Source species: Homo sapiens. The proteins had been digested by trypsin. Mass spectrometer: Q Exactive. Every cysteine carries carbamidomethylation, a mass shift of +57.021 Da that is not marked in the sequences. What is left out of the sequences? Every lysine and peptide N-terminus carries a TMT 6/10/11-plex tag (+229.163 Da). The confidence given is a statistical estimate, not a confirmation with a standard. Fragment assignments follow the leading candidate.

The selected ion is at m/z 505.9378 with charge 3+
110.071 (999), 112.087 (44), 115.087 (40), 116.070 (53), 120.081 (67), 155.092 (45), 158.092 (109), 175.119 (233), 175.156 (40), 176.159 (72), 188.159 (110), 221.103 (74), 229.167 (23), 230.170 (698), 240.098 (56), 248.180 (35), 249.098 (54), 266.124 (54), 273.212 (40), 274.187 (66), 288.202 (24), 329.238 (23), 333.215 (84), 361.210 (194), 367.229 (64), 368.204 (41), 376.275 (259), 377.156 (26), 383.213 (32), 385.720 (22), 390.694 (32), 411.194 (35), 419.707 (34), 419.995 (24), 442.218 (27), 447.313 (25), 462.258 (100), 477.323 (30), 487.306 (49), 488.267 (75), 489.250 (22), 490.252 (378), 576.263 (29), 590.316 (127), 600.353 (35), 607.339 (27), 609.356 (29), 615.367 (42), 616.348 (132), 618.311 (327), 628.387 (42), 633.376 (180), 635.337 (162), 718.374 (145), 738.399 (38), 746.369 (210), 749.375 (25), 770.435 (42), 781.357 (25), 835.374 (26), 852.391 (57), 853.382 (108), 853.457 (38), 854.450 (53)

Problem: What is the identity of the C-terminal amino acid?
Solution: Lysine, written K.

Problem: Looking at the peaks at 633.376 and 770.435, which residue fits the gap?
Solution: Spacing 137.059 -> histidine (H), residue mass 137.059.

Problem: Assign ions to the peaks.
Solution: y1 +K at 376.275, y3 +QE at 633.376, y4 +H at 770.435, y4++ at 385.720, b1 +M at 361.210, b2 +E at 490.252, b3 +Q at 618.311, b4 +Q at 746.369, b5++ +H at 442.218, y2-H2O at 487.306, y3-H2O at 615.367, y3-NH3 at 616.348, a1 at 333.215, a2 at 462.258, a3 at 590.316, a4 at 718.374, int. QH at 266.124, immonium H at 110.071, whole tag at 230.170

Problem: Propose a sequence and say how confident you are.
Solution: MEQQHQEK (prob. 0.99)

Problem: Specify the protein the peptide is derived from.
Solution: Chromosome-associated kinesin KIF4A (KIF4A, O95239), residues 923 to 930 (shared; other genes: 1).

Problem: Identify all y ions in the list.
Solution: y1, y3 and y4.